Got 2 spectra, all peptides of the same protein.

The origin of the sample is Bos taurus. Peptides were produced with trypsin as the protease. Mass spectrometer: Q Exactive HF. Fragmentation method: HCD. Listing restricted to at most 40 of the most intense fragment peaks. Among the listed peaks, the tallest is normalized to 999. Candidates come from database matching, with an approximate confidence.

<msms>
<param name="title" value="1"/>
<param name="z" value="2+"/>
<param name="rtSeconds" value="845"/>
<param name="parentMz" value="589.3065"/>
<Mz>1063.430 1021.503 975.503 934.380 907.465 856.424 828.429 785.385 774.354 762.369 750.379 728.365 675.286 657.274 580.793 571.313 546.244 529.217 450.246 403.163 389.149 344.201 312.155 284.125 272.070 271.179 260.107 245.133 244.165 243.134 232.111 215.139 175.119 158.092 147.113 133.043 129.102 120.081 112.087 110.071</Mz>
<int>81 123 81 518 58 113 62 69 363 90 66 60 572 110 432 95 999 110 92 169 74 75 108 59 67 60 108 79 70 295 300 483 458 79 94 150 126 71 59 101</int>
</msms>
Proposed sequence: RNLTNEGAFR
Estimated probability: 0.99
Fragment ions:
175.12: y1
450.25: y4
907.47: y8
1021.50: y9
728.37: b6
785.39: b7
856.42: b8
158.09: y1-NH3
828.43: a8
580.79: precursor-NH3++
112.09: imm R-NH3
120.08: imm F
Probable co-eluting peptide: LEC(+57.02)VEPNC(+57.02)R, charge 2, m/z 588.76; its peaks: b2 243.13, b3 403.16, y4 546.24, y5 675.29, y6 774.35, y7 934.38, y8 1063.43

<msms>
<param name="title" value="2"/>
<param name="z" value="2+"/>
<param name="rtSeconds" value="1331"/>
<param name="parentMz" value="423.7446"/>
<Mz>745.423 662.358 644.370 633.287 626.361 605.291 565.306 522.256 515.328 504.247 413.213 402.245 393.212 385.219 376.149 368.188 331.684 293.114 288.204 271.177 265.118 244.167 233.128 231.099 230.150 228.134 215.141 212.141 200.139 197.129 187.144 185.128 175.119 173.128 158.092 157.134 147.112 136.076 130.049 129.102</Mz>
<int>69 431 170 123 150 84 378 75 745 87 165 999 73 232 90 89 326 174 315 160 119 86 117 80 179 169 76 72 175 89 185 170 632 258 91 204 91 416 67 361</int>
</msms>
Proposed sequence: LAPYNIR
Estimated probability: 0.99
Fragment ions:
175.12: y1
288.20: y2
402.25: y3
565.31: y4
662.36: y5
331.68: y5++
185.13: b2
158.09: y1-NH3
271.18: y2-NH3
385.22: y3-NH3
157.13: a2
200.14: internal NI-CO
228.13: internal NI
136.08: imm Y

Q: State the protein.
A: Zinc finger protein 185 with LIM domain (ZNF185, A0A3Q1MPD6).

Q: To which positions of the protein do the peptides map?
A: LAPYNIR (148-154), RNLTNEGAFR (291-300).

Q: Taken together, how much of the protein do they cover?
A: 17 of its 687 residues (2%).